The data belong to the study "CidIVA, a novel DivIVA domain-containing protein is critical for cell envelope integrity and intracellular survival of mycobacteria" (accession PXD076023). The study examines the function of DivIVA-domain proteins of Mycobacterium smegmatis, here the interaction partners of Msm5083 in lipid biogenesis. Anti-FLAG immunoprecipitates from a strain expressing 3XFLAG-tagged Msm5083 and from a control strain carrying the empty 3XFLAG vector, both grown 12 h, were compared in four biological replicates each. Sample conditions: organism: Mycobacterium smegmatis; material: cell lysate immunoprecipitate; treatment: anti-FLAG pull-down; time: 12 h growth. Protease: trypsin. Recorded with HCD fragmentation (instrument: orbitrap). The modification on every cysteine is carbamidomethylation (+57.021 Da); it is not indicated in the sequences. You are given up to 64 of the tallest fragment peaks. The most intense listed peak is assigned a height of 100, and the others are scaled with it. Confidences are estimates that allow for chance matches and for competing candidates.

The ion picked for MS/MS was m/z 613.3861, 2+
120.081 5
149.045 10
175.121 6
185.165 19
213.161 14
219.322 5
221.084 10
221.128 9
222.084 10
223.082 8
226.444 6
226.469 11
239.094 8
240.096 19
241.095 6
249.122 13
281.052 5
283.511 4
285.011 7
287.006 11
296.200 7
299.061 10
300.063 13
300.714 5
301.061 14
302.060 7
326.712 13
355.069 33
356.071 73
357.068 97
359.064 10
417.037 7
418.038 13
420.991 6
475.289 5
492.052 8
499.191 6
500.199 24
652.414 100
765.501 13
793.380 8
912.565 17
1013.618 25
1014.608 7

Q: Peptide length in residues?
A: The peptide is 11 residues long.

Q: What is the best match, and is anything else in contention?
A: LVTFLPPVLAR [99%]

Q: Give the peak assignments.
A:
ion	m/z
imm. F	120.08
y1+	175.12
a2+	185.17
b2+	213.16
b3-H2O+	296.20
y6++	326.71
y6+	652.41
y7+	765.50
y8+	912.57
y9+	1013.62